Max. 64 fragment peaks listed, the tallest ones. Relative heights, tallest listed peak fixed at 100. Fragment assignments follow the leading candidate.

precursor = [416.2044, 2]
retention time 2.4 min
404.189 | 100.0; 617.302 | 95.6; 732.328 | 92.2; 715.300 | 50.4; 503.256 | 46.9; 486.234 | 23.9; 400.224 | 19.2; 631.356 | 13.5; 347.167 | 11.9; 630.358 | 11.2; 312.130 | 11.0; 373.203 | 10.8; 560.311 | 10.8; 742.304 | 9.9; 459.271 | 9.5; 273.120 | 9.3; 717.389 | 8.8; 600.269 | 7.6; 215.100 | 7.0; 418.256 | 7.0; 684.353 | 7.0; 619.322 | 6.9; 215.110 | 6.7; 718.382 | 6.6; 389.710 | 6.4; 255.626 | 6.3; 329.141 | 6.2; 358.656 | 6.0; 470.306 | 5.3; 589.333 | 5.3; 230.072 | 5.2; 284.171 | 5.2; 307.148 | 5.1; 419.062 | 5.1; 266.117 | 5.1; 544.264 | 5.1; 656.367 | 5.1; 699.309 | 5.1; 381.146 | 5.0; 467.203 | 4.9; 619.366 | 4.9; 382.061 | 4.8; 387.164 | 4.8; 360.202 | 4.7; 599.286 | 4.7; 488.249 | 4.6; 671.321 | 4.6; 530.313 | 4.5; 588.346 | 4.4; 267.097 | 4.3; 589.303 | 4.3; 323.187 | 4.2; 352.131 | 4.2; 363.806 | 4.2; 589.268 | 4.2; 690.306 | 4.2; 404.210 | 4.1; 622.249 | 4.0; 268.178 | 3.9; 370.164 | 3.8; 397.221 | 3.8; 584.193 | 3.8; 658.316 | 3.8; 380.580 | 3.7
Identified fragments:
| m/z | ion |
|---|---|
| 404.189 | y4 |
| 617.302 | y6 |
| 732.328 | y7 |
| 715.300 | y7-NH3 |
| 503.256 | y5 |
| 486.234 | y5-NH3 |
| 347.167 | y3 |
| 273.120 | y2-NH3 |
| 600.269 | y6-NH3 |
| 215.100 | b2 |
| 329.141 | b3 |
| 387.164 | y4-NH3 |
| 599.286 | y6-H2O |
Rank 1: VDNVGGDR 0.99
Formula: C32H54N12O14
Calculated monoisotopic mass: 830.3882 Da
Precursor error: +7.2 ppm
Backbone bonds with an ion: 5 of 7
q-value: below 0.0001
From protein: Glycine dehydrogenase (decarboxylating) (gcvP, P62920)
Organism: Brucella abortus

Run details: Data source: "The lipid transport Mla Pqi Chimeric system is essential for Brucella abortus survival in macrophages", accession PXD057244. Derived from Brucella abortus. Cells lysed with DDM buffer and sonicated; avidin blocking; MpcA-StrepTag affinity purification on MagStrep XT beads; FASP tryptic digestion; LC-MS/MS on a timsTOF Pro. Experimental condition: material: cell lysate; extract: Strep-tag affinity pull-down of MpcA (MagStrep XT beads). The proteins had been digested by trypsin. The data come from timsTOF Pro.